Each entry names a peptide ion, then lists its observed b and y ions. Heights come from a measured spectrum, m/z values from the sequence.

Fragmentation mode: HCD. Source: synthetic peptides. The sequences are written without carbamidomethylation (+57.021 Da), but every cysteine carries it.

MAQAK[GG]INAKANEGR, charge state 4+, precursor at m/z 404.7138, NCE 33
[175.119, 0.070] "y1"
[203.085, 0.140] "b2"
[232.140, 0.290] "y2"
[331.143, 0.140] "b3"
[337.683, 0.220] "y6^2"
[361.183, 0.110] "y3"
[373.201, 0.210] "y7^2"
[402.181, 0.080] "b4"
[429.237, 0.020] "y11^3"
[430.223, 0.470] "y8^2"
[475.226, 0.350] "y4"
[486.765, 0.350] "y9^2"
[546.263, 1.000] "y5"
[607.834, 0.090] "y10^2"
[643.352, 0.160] "y11^2"
[674.358, 0.260] "y6"
[745.395, 0.140] "y7"
[859.438, 0.180] "y8"
[972.522, 0.100] "y9"

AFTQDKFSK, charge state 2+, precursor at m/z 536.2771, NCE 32
[147.113, 0.220] "y1"
[219.113, 0.580] "b2"
[234.145, 0.250] "y2"
[320.160, 0.110] "b3"
[376.701, 0.050] "y6^2"
[381.213, 0.230] "y3"
[427.224, 0.690] "y7^2"
[500.759, 0.410] "y8^2"
[509.308, 0.260] "y4"
[563.246, 0.030] "b5"
[624.335, 0.400] "y5"
[691.341, 0.020] "b6"
[752.394, 0.320] "y6"
[838.409, 0.050] "b7"
[853.441, 1.000] "y7"
[925.441, 0.050] "b8"
[1000.510, 0.040] "y8"

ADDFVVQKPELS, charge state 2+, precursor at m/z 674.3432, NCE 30
[106.050, 0.070] "y1"
[187.071, 0.190] "b2"
[219.134, 0.090] "y2"
[302.098, 1.000] "b3"
[400.729, 0.020] "y7^2"
[445.229, 0.570] "y4"
[449.167, 0.480] "b4"
[450.263, 0.020] "y8^2"
[548.235, 0.400] "b5"
[573.324, 0.500] "y5"
[647.304, 0.090] "b6"
[701.383, 0.350] "y6"
[775.362, 0.050] "b7"
[800.451, 0.820] "y7"
[899.520, 0.590] "y8"
[903.457, 0.030] "b8"
[1046.588, 0.060] "y9"
[1129.552, 0.100] "b10"
[1161.615, 0.030] "y10"

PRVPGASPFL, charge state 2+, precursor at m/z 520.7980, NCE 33
[132.102, 0.293] "y1"
[254.161, 0.111] "b2"
[279.170, 0.252] "y2"
[289.674, 0.020] "b6^2"
[333.190, 0.141] "b7^2"
[353.230, 0.081] "b3"
[376.223, 0.434] "y3"
[381.716, 0.485] "b8^2"
[455.251, 0.051] "b9^2"
[463.255, 0.071] "y4"
[507.304, 0.061] "b5"
[578.341, 0.263] "b6"
[665.373, 1.000] "b7"
[688.366, 0.061] "y7"
[909.494, 0.242] "b9"